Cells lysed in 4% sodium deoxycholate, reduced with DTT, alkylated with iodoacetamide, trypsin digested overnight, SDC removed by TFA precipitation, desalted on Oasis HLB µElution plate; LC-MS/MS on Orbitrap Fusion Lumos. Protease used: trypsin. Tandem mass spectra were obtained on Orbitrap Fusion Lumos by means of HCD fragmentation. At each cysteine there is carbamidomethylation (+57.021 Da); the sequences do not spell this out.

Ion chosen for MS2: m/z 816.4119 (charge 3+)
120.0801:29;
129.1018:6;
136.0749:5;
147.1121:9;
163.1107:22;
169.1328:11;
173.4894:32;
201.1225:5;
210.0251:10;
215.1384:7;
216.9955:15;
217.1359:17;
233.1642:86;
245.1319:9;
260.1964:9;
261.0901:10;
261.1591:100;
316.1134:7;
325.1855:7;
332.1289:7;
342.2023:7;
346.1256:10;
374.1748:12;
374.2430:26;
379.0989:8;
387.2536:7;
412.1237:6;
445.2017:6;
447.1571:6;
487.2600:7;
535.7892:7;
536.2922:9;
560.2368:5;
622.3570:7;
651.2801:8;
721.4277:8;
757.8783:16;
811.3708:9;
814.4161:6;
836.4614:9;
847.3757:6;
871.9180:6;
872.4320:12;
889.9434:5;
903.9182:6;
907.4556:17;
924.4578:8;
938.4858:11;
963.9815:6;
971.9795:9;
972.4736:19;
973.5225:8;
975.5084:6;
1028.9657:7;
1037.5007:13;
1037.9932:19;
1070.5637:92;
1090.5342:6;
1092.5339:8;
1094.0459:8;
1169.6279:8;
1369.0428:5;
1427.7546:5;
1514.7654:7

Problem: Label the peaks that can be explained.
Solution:
120.0801: imm. F
129.1018: y1-H2O
136.0749: imm. Y
147.1121: y1
201.1225: int. LS
217.1359: int. LM-CO
233.1642: a2
245.1319: int. LM
260.1964: y2
261.0901: int. ME
261.1591: b2
316.1134: int. EAD
332.1289: int. MEA
346.1256: int. SEE
374.1748: int. LME
374.2430: b3
447.1571: int. MEAD
487.2600: y8 2+
535.7892: y9 2+
536.2922: y9 2+ isotope
622.3570: y5
721.4277: y6
757.8783: y13 2+
814.4161: y14 2+
836.4614: y7
871.9180: y15 2+
907.4556: y16 2+
971.9795: y17 2+
972.4736: y17 2+ isotope
973.5225: y8
1028.9657: y18-NH3 2+
1037.5007: y18 2+
1037.9932: y18 2+ isotope
1070.5637: y9
1094.0459: y19 2+
1169.6279: y10
1514.7654: y13

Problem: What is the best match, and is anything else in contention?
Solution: IFLMEADLSEEVPHDVAQYIK (very high)

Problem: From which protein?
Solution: Ras association domain-containing protein 4 (Rassf4, Q8CB96), residues 256 to 276.

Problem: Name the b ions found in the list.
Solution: b2 and b3.